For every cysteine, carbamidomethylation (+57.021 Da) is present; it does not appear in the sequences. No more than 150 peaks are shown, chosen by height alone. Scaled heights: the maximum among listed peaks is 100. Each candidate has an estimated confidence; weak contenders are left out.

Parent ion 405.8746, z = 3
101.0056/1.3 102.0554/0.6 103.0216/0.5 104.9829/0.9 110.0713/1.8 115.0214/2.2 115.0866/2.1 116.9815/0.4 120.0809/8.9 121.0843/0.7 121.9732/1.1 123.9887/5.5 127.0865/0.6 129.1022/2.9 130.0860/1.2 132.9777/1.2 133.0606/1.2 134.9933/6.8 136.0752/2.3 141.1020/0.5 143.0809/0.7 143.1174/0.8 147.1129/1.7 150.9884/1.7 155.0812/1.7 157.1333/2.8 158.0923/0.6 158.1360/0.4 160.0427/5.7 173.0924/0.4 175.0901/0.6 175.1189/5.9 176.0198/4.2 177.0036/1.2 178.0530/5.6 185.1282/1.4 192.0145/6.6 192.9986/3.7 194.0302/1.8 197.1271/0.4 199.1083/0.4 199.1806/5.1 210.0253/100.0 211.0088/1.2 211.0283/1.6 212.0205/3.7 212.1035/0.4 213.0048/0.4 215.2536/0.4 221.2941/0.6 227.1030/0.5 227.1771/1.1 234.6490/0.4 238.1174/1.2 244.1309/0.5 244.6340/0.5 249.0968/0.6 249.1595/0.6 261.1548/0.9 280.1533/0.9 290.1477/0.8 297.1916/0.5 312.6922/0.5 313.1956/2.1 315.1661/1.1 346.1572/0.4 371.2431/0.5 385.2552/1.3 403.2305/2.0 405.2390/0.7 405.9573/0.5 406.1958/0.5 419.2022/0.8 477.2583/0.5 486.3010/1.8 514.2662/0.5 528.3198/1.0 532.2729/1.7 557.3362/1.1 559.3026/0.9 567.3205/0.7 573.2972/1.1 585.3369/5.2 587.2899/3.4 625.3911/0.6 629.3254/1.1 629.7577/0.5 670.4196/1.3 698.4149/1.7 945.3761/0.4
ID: FDRPAPELDR
Reliability: strong
PTMs: none
Calculated monoisotopic mass: 1214.6044 Da
Error: -2.0 ppm
Share of listed intensity explained: 12%
Cleavages seen: 7 of 9
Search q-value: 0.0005
Measured neutral mass: 1214.602 Da
Assignments: y1 175.1189 | y2 290.1477 | y3 403.2305 | y4 532.2729 | y5 629.3254 | y5++ 315.1661 | y8++ 477.2583 | b3 419.2022 | b5 587.2899 | y1-NH3 158.0923 | y4-H2O 514.2662 | a5 559.3026 | E immonium 102.0554 | F immonium 120.0809 | F immonium M+1 121.0843

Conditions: Protease: trypsin. Acquisition was done on Orbitrap Fusion. Where isotope peaks gave a fragment's charge, it was converted to its singly charged m/z.